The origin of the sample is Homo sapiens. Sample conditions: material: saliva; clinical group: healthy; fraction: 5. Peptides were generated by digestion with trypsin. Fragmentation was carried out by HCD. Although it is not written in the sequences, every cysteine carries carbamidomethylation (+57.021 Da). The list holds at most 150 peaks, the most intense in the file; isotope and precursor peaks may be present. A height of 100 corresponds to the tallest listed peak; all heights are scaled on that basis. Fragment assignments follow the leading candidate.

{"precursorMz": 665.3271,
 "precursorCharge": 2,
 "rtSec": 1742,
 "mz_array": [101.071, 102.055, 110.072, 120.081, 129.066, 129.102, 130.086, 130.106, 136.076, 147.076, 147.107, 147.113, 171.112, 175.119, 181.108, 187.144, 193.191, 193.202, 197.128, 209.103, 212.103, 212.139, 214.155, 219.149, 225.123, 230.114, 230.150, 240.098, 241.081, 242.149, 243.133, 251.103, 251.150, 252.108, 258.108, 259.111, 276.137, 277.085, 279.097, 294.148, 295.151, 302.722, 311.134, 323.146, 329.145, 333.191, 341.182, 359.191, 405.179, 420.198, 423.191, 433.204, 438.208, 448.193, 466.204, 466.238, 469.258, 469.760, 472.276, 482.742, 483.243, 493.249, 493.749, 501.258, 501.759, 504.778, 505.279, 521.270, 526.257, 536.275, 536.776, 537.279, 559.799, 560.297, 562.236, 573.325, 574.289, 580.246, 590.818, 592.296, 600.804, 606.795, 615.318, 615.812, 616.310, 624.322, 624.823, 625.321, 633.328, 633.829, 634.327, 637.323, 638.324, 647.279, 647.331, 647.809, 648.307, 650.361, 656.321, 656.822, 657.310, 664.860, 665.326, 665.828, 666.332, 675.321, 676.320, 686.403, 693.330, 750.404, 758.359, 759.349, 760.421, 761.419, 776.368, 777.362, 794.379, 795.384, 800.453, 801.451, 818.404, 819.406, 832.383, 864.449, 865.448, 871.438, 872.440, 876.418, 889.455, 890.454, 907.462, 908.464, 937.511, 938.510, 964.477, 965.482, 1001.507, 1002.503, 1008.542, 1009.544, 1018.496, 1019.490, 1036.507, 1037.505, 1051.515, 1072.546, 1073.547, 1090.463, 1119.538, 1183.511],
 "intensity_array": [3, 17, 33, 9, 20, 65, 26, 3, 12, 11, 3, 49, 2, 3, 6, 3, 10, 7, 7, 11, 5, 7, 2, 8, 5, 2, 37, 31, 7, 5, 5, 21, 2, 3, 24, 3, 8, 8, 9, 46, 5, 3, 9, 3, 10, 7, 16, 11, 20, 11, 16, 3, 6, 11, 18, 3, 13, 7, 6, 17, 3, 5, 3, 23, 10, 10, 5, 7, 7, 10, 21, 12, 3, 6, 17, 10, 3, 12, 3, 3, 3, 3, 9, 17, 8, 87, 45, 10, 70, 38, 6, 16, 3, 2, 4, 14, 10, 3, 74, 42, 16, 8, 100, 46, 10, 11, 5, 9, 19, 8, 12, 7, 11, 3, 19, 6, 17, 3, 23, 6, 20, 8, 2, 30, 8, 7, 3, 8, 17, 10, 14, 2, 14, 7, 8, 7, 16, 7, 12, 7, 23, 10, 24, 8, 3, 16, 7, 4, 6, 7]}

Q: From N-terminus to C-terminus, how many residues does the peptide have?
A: Residue count: 11.

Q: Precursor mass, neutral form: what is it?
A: Neutral mass: 1328.640 Da; formula: (m/z − 1.00728) × 2.

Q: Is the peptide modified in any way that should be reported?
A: Yes, modified as follows: oxidation on M10.

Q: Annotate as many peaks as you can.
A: 147.113 y1 +K, 294.148 y2 +M[+15.9949], 423.191 y3 +E, 536.275 y4 +I, 637.323 y5 +T, 750.404 y6 +L, 864.449 y7 +N, 1001.507 y8 +H, 501.258 y8²⁺, 1072.546 y9 +A, 536.776 y9²⁺, 600.804 y10²⁺ +Q, 258.108 b2 +EQ, 329.145 b3 +A, 466.204 b4 +H, 580.246 b5 +N, 693.330 b6 +L, 794.379 b7 +T, 907.462 b8 +I, 1036.507 b9 +E, 129.102 y1-H2O, 130.086 y1-NH3, 230.150 y2-CH4SO, 276.137 y2-H2O, 359.191 y3-CH4SO, 405.179 y3-H2O, 472.276 y4-CH4SO, 573.325 y5-CH4SO, 686.403 y6-CH4SO, 800.453 y7-CH4SO, 937.511 y8-CH4SO, 469.258 y8-CH4SO²⁺, 1008.542 y9-CH4SO, 504.778 y9-CH4SO²⁺, 592.296 y10-NH3²⁺, 240.098 b2-H2O, 241.081 b2-NH3, 311.134 b3-H2O, 448.193 b4-H2O, 562.236 b5-H2O, 675.321 b6-H2O, 776.368 b7-H2O, 889.455 b8-H2O, 1018.496 b9-H2O, 1119.538 b10-CH4SO, 102.055 a1, 230.114 a2, 438.208 a4, 633.328 prec-CH4SO²⁺, 656.321 prec-H2O²⁺, 665.326 prec²⁺, 181.108 int(AH-CO), 209.103 int(AH), 225.123 int(IE-H2O), 243.133 int(IE), 252.108 int(HN), 277.085 int(EM[+15.9949]), 323.146 int(AHN), 466.238 int(HNLT), 101.071 imm(Q), 110.072 imm(H), 130.106 y1-H2O M+1, 259.111 b2 M+1, 295.151 y2 M+1, 469.760 y8-CH4SO²⁺ M+1, 501.759 y8²⁺ M+1, 505.279 y9-CH4SO²⁺ M+1, 537.279 y9²⁺ M+1, 633.829 prec-CH4SO²⁺ M+1, 634.327 prec-CH4SO²⁺ M+2, 638.324 y5 M+1, 656.822 prec-H2O²⁺ M+1, 665.828 prec²⁺ M+1, 666.332 prec²⁺ M+2, 676.320 b6-H2O M+1, 795.384 b7 M+1, 801.451 y7-CH4SO M+1, 865.448 y7 M+1, 890.454 b8-H2O M+1, 908.464 b8 M+1, 938.510 y8-CH4SO M+1, 1002.503 y8 M+1, 1009.544 y9-CH4SO M+1, 1019.490 b9-H2O M+1, 1037.505 b9 M+1, 1073.547 y9 M+1

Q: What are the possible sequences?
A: EQAHNLTIEM[+15.9949]K (99%)

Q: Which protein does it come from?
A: Uveal autoantigen with coiled-coil domains and ankyrin repeats (UACA, Q9BZF9), residues 731 to 741.

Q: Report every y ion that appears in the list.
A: y1, y2, y3, y4, y5, y6, y7, y8, y9 and y10.

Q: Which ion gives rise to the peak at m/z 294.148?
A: The peak at m/z 294.148 is y2: the last 2 residues (MK), charge 1+.